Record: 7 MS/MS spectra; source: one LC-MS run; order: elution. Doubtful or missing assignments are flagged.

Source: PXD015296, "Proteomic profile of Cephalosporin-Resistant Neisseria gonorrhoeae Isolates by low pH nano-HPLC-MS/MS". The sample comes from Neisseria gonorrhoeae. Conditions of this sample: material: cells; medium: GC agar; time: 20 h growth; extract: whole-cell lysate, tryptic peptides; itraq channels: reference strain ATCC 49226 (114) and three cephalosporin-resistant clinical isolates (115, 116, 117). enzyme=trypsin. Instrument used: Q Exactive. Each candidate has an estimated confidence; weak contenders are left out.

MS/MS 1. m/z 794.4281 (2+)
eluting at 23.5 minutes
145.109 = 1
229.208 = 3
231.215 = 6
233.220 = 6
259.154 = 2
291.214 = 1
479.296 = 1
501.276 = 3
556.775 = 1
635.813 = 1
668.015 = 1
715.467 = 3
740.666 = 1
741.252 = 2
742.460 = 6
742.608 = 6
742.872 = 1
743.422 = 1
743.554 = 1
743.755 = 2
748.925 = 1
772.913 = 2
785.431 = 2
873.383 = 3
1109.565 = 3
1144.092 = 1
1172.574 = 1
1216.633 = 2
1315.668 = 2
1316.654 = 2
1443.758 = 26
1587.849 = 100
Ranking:
1. [iTRAQ4plex]-NIAK[iTRAQ4plex]PC[Carbamidomethyl]DTSK[iTRAQ4plex] plus a sodium ion in place of a proton (+21.982 Da), site not determined [40%]
Measured neutral mass: 1586.842 Da
Fragment matches:
145.109 = 1 cleaved tag
229.208 = 3 ?
231.215 = 6 ?
233.220 = 6 ?
259.154 = 2 b1
291.214 = 1 y1
479.296 = 1 y3
501.276 = 3 ?
556.775 = 1 ?
635.813 = 1 ?
668.015 = 1 ?
715.467 = 3 b4
740.666 = 1 ?
741.252 = 2 ?
742.460 = 6 ?
742.608 = 6 ?
742.872 = 1 ?
743.422 = 1 ?
743.554 = 1 ?
743.755 = 2 ?
748.925 = 1 ?
772.913 = 2 ?
785.431 = 2 parent-H2O²⁺
873.383 = 3 y6
1109.565 = 3 b7
1144.092 = 1 ?
1172.574 = 1 ?
1216.633 = 2 y8
1315.668 = 2 ?
1316.654 = 2 ?
1443.758 = 26 ?
1587.849 = 100 parent

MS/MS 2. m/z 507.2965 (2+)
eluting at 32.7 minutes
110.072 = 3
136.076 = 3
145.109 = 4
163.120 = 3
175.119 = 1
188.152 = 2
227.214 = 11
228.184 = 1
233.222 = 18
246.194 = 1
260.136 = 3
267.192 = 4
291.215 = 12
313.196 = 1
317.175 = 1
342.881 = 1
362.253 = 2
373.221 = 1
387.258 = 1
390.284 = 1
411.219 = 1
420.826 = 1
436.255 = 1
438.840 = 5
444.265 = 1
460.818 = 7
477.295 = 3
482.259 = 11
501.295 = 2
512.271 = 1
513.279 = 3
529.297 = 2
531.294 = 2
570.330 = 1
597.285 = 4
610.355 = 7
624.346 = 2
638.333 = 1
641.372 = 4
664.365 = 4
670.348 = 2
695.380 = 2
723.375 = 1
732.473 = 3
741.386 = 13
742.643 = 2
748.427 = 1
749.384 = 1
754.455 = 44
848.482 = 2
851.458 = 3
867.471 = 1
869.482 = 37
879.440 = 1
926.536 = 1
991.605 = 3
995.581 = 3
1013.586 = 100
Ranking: not identified
Measured neutral mass: 1012.578 Da

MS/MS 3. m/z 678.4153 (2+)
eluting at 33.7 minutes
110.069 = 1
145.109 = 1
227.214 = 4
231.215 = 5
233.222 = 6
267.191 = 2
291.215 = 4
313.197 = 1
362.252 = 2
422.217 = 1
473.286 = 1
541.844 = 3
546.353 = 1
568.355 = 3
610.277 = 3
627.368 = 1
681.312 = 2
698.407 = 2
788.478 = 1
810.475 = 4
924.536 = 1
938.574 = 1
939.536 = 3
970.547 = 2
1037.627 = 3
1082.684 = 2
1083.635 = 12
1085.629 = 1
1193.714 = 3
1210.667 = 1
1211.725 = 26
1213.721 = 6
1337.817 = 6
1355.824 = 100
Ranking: not identified
Measured neutral mass: 1354.816 Da

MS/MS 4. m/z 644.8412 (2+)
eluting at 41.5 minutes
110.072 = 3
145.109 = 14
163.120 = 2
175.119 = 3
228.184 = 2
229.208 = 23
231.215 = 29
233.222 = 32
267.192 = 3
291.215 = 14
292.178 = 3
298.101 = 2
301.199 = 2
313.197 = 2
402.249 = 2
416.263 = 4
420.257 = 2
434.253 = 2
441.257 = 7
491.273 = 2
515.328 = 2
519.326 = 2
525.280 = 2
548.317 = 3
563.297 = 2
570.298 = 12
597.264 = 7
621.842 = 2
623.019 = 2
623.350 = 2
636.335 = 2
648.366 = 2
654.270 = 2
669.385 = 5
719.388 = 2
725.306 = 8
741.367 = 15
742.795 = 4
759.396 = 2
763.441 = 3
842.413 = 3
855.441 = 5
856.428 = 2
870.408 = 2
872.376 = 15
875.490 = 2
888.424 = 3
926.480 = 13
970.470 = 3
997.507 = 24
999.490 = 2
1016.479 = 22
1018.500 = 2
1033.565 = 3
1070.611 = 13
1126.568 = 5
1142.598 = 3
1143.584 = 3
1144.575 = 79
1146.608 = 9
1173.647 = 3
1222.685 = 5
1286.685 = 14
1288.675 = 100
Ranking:
1. [iTRAQ4plex]-FAAGLDEQK[iTRAQ4plex] and a sodium ion in place of a proton (+21.982 Da), position not fixed by the fragments [75%]
Measured neutral mass: 1287.668 Da
Fragment matches:
110.072 = 3 ?
145.109 = 14 cleaved tag
163.120 = 2 ?
175.119 = 3 ?
228.184 = 2 ?
229.208 = 23 ?
231.215 = 29 ?
233.222 = 32 ?
267.192 = 3 ?
291.215 = 14 y1
292.178 = 3 b1
298.101 = 2 ?
301.199 = 2 ?
313.197 = 2 ?
402.249 = 2 y2-NH3
416.263 = 4 ?
420.257 = 2 ?
434.253 = 2 b3
441.257 = 7 ?
491.273 = 2 b4
515.328 = 2 ?
519.326 = 2 ?
525.280 = 2 ?
548.317 = 3 y3
563.297 = 2 ?
570.298 = 12 ?
597.264 = 7 ?
621.842 = 2 ?
623.019 = 2 ?
623.350 = 2 ?
636.335 = 2 parent-NH3²⁺
648.366 = 2 ?
654.270 = 2 ?
669.385 = 5 ?
719.388 = 2 ?
725.306 = 8 ?
741.367 = 15 b6
742.795 = 4 ?
759.396 = 2 ?
763.441 = 3 ?
842.413 = 3 a7
855.441 = 5 ?
856.428 = 2 ?
870.408 = 2 b7
872.376 = 15 ?
875.490 = 2 ?
888.424 = 3 ?
926.480 = 13 ?
970.470 = 3 ?
997.507 = 24 y8
999.490 = 2 ?
1016.479 = 22 ?
1018.500 = 2 ?
1033.565 = 3 ?
1070.611 = 13 ?
1126.568 = 5 ?
1142.598 = 3 ?
1143.584 = 3 ?
1144.575 = 79 ?
1146.608 = 9 ?
1173.647 = 3 ?
1222.685 = 5 ?
1286.685 = 14 ?
1288.675 = 100 parent

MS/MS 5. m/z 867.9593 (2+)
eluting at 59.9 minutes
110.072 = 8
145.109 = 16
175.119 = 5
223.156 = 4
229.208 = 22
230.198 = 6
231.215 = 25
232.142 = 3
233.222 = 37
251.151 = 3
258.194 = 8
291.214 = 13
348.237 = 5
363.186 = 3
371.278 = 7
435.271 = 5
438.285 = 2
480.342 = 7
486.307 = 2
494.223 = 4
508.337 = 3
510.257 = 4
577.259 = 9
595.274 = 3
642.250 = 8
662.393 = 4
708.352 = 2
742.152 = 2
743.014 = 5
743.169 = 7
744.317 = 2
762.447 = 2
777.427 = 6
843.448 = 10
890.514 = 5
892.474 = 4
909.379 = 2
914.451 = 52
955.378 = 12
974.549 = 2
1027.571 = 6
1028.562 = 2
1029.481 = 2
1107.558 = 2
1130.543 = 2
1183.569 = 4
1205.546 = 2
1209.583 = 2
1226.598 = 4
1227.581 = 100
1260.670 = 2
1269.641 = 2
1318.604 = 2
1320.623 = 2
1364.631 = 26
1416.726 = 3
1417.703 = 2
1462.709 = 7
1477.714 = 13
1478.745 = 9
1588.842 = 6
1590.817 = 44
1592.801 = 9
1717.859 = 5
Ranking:
1. [iTRAQ4plex]-SMMTLHIDNLSGK[iTRAQ4plex] [90%]
Measured neutral mass: 1733.904 Da | Specificity: one end was not made by the enzyme
Fragment matches:
110.072 = 8 imm. H
145.109 = 16 cleaved tag
175.119 = 5 ?
223.156 = 4 ?
229.208 = 22 ?
230.198 = 6 ?
231.215 = 25 ?
232.142 = 3 b1
233.222 = 37 ?
251.151 = 3 ?
258.194 = 8 ?
291.214 = 13 y1
348.237 = 5 y2
363.186 = 3 b2
371.278 = 7 ?
435.271 = 5 y3
438.285 = 2 ?
480.342 = 7 ?
486.307 = 2 ?
494.223 = 4 b3
508.337 = 3 ?
510.257 = 4 ?
577.259 = 9 b4-H2O
595.274 = 3 b4
642.250 = 8 ?
662.393 = 4 y5
708.352 = 2 b5
742.152 = 2 ?
743.014 = 5 ?
743.169 = 7 ?
744.317 = 2 ?
762.447 = 2 ?
777.427 = 6 y6
843.448 = 10 ?
890.514 = 5 y7
892.474 = 4 ?
909.379 = 2 ?
914.451 = 52 ?
955.378 = 12 ?
974.549 = 2 ?
1027.571 = 6 y8
1028.562 = 2 ?
1029.481 = 2 ?
1107.558 = 2 ?
1130.543 = 2 ?
1183.569 = 4 ?
1205.546 = 2 ?
1209.583 = 2 ?
1226.598 = 4 ?
1227.581 = 100 ?
1260.670 = 2 ?
1269.641 = 2 ?
1318.604 = 2 ?
1320.623 = 2 ?
1364.631 = 26 ?
1416.726 = 3 ?
1417.703 = 2 ?
1462.709 = 7 ?
1477.714 = 13 ?
1478.745 = 9 ?
1588.842 = 6 ?
1590.817 = 44 ?
1592.801 = 9 ?
1717.859 = 5 ?

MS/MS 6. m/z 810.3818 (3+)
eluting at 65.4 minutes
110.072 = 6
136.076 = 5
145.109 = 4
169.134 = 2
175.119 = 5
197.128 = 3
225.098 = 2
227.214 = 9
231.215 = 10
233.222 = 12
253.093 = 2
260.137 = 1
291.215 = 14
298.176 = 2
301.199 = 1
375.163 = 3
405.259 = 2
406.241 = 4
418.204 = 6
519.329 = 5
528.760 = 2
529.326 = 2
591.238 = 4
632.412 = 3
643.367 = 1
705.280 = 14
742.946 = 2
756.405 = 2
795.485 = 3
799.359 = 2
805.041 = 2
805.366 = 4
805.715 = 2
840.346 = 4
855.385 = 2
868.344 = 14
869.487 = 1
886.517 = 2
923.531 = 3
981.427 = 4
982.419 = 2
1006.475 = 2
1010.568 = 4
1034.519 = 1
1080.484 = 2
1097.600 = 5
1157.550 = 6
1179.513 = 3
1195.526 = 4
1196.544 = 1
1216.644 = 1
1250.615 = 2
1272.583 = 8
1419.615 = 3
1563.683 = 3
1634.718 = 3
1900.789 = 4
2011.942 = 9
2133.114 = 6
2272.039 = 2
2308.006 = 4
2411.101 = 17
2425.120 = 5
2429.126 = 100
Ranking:
1. [iTRAQ4plex]-LRDNPAC[Carbamidomethyl]ADSEFALIGDNER with a sodium ion in place of a proton (+21.982 Da) (unlocalised) [40%]
Measured neutral mass: 2428.124 Da
Fragment matches:
110.072 = 6 ?
136.076 = 5 ?
145.109 = 4 cleaved tag
169.134 = 2 ?
175.119 = 5 y1
197.128 = 3 ?
225.098 = 2 ?
227.214 = 9 ?
231.215 = 10 ?
233.222 = 12 ?
253.093 = 2 ?
260.137 = 1 ?
291.215 = 14 ?
298.176 = 2 ?
301.199 = 1 ?
375.163 = 3 ?
405.259 = 2 ?
406.241 = 4 ?
418.204 = 6 y3
519.329 = 5 ?
528.760 = 2 ?
529.326 = 2 b3
591.238 = 4 ?
632.412 = 3 ?
643.367 = 1 b4
705.280 = 14 ?
742.946 = 2 ?
756.405 = 2 ?
795.485 = 3 ?
799.359 = 2 ?
805.041 = 2 ?
805.366 = 4 ?
805.715 = 2 ?
840.346 = 4 ?
855.385 = 2 b14-NH3²⁺
868.344 = 14 ?
869.487 = 1 ?
886.517 = 2 ?
923.531 = 3 ?
981.427 = 4 ?
982.419 = 2 ?
1006.475 = 2 b17²⁺
1010.568 = 4 ?
1034.519 = 1 y9
1080.484 = 2 ?
1097.600 = 5 ?
1157.550 = 6 b9
1179.513 = 3 ?
1195.526 = 4 ?
1196.544 = 1 ?
1216.644 = 1 ?
1250.615 = 2 ?
1272.583 = 8 y11
1419.615 = 3 ?
1563.683 = 3 ?
1634.718 = 3 ?
1900.789 = 4 y17
2011.942 = 9 b17
2133.114 = 6 ?
2272.039 = 2 ?
2308.006 = 4 ?
2411.101 = 17 ?
2425.120 = 5 ?
2429.126 = 100 parent

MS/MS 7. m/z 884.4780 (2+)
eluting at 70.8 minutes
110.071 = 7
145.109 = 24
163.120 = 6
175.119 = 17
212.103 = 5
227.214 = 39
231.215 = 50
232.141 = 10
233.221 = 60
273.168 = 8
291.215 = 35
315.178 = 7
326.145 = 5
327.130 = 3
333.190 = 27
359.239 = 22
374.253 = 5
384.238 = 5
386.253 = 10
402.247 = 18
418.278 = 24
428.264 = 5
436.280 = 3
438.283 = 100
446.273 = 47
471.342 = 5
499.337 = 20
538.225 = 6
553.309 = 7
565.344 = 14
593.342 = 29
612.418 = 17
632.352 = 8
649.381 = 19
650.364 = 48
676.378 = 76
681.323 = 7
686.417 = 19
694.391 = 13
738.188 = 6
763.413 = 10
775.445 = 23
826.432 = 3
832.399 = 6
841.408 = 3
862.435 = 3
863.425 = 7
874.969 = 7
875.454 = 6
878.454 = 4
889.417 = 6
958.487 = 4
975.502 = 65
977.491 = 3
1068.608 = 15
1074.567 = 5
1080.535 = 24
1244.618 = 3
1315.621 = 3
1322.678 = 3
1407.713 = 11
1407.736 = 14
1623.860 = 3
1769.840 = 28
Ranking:
1. [iTRAQ4plex]-STLFTVPNNPN[Deamidated]FK[iTRAQ4plex] [98%]
Measured neutral mass: 1766.941 Da
Fragment matches:
110.071 = 7 ?
145.109 = 24 cleaved tag
163.120 = 6 ?
175.119 = 17 ?
212.103 = 5 int. PN
227.214 = 39 ?
231.215 = 50 ?
232.141 = 10 b1
233.221 = 60 ?
273.168 = 8 ?
291.215 = 35 y1
315.178 = 7 b2-H2O
326.145 = 5 int. PNN
327.130 = 3 int. NPN[Deamidated]
333.190 = 27 b2
359.239 = 22 ?
374.253 = 5 ?
384.238 = 5 ?
386.253 = 10 ?
402.247 = 18 ?
418.278 = 24 a3
428.264 = 5 b3-H2O
436.280 = 3 ?
438.283 = 100 y2
446.273 = 47 b3
471.342 = 5 ?
499.337 = 20 ?
538.225 = 6 int. PNNPN[Deamidated]
553.309 = 7 y3
565.344 = 14 a4
593.342 = 29 b4
612.418 = 17 ?
632.352 = 8 y4-H2O
649.381 = 19 ?
650.364 = 48 y4
676.378 = 76 b5-H2O
681.323 = 7 ?
686.417 = 19 ?
694.391 = 13 b5
738.188 = 6 ?
763.413 = 10 ?
775.445 = 23 b6-H2O
826.432 = 3 ?
832.399 = 6 ?
841.408 = 3 ?
862.435 = 3 ?
863.425 = 7 ?
874.969 = 7 ?
875.454 = 6 ?
878.454 = 4 y6
889.417 = 6 ?
958.487 = 4 ?
975.502 = 65 y7
977.491 = 3 ?
1068.608 = 15 ?
1074.567 = 5 y8
1080.535 = 24 ?
1244.618 = 3 ?
1315.621 = 3 ?
1322.678 = 3 y10
1407.713 = 11 ?
1407.736 = 14 ?
1623.860 = 3 ?
1769.840 = 28 ?